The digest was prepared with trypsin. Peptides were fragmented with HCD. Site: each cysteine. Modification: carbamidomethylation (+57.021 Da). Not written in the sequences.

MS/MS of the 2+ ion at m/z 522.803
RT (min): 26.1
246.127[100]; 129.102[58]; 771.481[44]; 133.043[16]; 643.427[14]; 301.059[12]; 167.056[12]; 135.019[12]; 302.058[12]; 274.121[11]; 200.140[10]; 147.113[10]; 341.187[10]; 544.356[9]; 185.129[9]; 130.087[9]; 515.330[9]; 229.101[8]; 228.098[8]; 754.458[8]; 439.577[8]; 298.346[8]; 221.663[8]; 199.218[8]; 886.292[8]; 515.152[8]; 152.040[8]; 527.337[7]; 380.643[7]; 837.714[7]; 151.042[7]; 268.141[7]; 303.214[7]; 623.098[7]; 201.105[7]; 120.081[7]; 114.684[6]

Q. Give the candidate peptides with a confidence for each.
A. CLQVLQRK (confidence 99%)

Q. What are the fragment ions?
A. 147.113 y1 | 303.214 y2 | 544.356 y4 | 643.427 y5 | 771.481 y6 | 274.121 b2 | 129.102 y1-H2O | 130.087 y1-NH3 | 527.337 y4-NH3 | 754.458 y6-NH3 | 133.043 a1 | 246.127 a2

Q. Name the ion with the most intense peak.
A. It is a2 at m/z 246.127: the first 2 residues (CL), charge 1+, minus CO.